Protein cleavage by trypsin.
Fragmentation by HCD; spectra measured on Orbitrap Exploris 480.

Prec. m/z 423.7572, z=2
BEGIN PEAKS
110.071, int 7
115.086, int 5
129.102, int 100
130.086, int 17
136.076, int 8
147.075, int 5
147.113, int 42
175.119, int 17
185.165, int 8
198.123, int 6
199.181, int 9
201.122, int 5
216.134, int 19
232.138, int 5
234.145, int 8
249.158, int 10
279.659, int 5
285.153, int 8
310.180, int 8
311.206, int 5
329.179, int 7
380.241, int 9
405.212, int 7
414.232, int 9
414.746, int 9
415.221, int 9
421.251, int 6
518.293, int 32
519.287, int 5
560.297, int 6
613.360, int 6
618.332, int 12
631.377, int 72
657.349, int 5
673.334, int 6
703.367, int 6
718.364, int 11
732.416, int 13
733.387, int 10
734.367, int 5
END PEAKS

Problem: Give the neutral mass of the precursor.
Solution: Computed: 845.500 Da. Method: (m/z − 1.00728) × 2.

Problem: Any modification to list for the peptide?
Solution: Negative.

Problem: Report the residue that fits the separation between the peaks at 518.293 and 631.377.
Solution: Observed difference: 113.084. Matching residue: leucine or isoleucine (L/I). Residue mass: 113.084.

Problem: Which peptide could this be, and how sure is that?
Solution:
1) SKLGNISK - 99%

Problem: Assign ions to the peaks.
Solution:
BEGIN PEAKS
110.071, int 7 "none"
115.086, int 5 "none"
129.102, int 100 "y1-H2O"
130.086, int 17 "y1-NH3"
136.076, int 8 "none"
147.075, int 5 "none"
147.113, int 42 "y1"
175.119, int 17 "none"
185.165, int 8 "none"
198.123, int 6 "b2-H2O"
199.181, int 9 "none"
201.122, int 5 "IS internal"
216.134, int 19 "b2"
232.138, int 5 "none"
234.145, int 8 "y2"
249.158, int 10 "none"
279.659, int 5 "none"
285.153, int 8 "LGN internal"
310.180, int 8 "none"
311.206, int 5 "b3-H2O"
329.179, int 7 "none"
380.241, int 9 "y7++"
405.212, int 7 "none"
414.232, int 9 "none"
414.746, int 9 "precursor-H2O++"
415.221, int 9 "none"
421.251, int 6 "none"
518.293, int 32 "y5"
519.287, int 5 "none"
560.297, int 6 "none"
613.360, int 6 "none"
618.332, int 12 "none"
631.377, int 72 "y6"
657.349, int 5 "none"
673.334, int 6 "none"
703.367, int 6 "none"
718.364, int 11 "none"
732.416, int 13 "none"
733.387, int 10 "none"
734.367, int 5 "none"
END PEAKS

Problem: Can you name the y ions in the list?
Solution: y1, y2, y5, y6 and y7.

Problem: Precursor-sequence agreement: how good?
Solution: Calculated m/z: 423.7558; error: +3.3 ppm.

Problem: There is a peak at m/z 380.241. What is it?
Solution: m/z 380.241 is identified as y7++, representing the last 7 residues (KLGNISK), charge 2+.